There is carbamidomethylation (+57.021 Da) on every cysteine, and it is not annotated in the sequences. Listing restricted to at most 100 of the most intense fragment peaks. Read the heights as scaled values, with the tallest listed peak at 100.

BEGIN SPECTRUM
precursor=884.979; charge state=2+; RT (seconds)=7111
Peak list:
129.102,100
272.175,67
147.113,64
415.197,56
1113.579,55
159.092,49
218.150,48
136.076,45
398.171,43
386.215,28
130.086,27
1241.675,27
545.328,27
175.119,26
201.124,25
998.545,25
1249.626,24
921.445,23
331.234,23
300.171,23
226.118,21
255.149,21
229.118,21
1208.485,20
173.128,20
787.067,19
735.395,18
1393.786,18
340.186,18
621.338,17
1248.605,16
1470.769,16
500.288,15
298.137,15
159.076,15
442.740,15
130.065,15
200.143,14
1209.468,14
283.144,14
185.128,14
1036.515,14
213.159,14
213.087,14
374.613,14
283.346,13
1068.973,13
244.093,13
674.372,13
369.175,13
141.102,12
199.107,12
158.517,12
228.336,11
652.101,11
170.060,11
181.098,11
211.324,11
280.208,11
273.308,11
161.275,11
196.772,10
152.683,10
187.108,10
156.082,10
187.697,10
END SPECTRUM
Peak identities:
147.11	y1 +K
218.15	y2 +A
331.23	y3 +L
545.33	y5 +VD
674.37	y6 +E
998.55	y9 +NPL
1113.58	y10 +D
1241.68	y11 +K
621.34	y11++
735.40	y13++ +DL
300.17	b2 +WL
415.20	b3 +D
129.10	y1-H2O
130.09	y1-NH3
201.12	y2-NH3
272.18	a2
340.19	int PLE
159.09	imm(W)
Putative peptide: WLDLKDNPLEVDLAK
Reliability: secure
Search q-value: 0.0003; Protein match: Leucine-rich repeat-containing protein 59 (lrrc59, A0A8P4G9U0); Protein positions: 111-125; Protein's organism: Dicentrarchus labrax

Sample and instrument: The sample was obtained from Dicentrarchus labrax. The enzyme used for digestion was trypsin. Mass spectrometer used: Q Exactive.